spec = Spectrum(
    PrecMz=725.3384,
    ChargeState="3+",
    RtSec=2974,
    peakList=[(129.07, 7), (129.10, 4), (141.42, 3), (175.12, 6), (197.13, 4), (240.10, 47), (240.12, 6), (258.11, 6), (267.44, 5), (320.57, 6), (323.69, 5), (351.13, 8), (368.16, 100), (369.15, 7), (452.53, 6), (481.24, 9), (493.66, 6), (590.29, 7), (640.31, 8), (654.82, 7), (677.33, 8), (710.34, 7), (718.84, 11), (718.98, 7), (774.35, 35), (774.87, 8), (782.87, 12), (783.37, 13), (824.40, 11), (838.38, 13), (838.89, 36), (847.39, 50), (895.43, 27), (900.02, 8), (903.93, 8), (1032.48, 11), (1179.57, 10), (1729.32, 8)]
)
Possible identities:
#1 (-17.03)-QQQLEQEQFHAFEEMIR (99%)
Matched intensity: 71%; Cleavages seen: 10 of 16; Protein: STAM-binding protein (STAMBP, O95630); Protein positions: 154-170; Measured neutral mass: 2172.993 Da; Order not fixed by the main ion series: Q1-Q2, E7-Q8, F9-H10, E13-I16
Annotated peaks: {"175.12": "y1", "240.10": "b2", "258.11": "internal EQ", "351.13": "b3-NH3", "368.16": "b3", "481.24": "b4", "590.29": "y9++", "677.33": "y5", "718.84": "y11++", "774.35": "y12-NH3++", "782.87": "y12++", "783.37": "y12++ iso1", "824.40": "y6", "838.38": "y13-H2O++", "847.39": "y13++", "895.43": "y7", "903.93": "y14++", "1179.57": "y9"}

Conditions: Sample from Homo sapiens. The sample was digested using trypsin. Which fragmentation method? HCD.